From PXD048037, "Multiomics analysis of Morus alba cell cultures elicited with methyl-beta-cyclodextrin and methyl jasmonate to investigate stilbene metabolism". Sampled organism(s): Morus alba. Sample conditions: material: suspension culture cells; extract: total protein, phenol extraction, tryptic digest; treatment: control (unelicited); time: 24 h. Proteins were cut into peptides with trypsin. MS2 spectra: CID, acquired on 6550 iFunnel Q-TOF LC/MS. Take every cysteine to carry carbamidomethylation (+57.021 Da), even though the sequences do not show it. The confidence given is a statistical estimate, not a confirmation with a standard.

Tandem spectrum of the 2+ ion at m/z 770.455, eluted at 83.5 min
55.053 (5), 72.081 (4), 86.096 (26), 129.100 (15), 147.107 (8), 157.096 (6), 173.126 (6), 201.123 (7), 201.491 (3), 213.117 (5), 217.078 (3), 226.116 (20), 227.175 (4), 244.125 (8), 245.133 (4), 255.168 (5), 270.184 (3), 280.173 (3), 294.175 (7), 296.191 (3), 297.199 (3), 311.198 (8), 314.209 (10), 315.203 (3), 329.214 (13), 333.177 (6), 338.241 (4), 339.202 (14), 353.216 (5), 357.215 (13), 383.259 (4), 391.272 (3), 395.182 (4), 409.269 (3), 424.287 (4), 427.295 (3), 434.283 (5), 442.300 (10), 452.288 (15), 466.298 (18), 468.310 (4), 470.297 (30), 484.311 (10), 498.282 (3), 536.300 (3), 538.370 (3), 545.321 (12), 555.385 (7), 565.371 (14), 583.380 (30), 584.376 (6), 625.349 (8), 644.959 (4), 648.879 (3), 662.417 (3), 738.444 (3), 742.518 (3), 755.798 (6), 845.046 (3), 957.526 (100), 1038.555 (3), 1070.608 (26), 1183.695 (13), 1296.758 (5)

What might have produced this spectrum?
1. GVSILLPTDVVIADK: high

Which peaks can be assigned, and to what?
imm. V 72.081, imm. L/I 86.096, b2 157.096, internal SI 201.123, b3-H2O 226.116, internal IL 227.175, b3 244.125, internal SIL 314.209, y3 333.177, b4-H2O 339.202, b4 357.215, a5 442.300, b5-H2O 452.288, b5 470.297, y5 545.321, a6 555.385, b6-H2O 565.371, b6 583.380, y12++ 648.879, b7-H2O 662.417, y9 957.526, y10 1070.608, y11 1183.695, y12 1296.758